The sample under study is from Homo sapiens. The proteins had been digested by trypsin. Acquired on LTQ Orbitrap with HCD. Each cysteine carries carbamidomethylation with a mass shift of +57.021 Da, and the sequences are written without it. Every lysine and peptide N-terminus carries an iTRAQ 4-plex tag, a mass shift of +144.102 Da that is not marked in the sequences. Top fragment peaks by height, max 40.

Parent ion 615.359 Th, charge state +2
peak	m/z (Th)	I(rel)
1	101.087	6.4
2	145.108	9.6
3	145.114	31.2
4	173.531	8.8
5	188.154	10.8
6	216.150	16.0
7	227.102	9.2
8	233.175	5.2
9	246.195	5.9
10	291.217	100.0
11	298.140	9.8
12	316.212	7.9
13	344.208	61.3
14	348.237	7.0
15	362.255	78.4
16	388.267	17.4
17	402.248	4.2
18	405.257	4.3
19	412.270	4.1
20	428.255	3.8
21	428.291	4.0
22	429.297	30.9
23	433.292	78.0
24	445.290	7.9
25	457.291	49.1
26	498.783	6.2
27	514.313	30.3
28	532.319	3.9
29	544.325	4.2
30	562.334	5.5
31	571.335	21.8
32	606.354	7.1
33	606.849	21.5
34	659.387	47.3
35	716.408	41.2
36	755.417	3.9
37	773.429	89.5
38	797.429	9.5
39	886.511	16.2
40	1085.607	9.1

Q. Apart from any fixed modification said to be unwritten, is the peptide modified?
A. No, there is none to report.

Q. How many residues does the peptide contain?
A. The peptide is 10 residues long.

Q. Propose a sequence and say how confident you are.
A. AQLGGPEAAK (prob. 99%)

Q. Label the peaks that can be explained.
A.
291.217  y1
362.255  y2
433.292  y3
562.334  y4
659.387  y5
716.408  y6
773.429  y7
886.511  y8
216.150  b1
344.208  b2
457.291  b3
514.313  b4
571.335  b5
797.429  b7
544.325  y4-18
755.417  y7-18
498.783  y9-18^2
188.154  a1
316.212  a2
429.297  a3
606.354  parent-18^2
606.849  parent-17^2
227.102  int PE
298.140  int PEA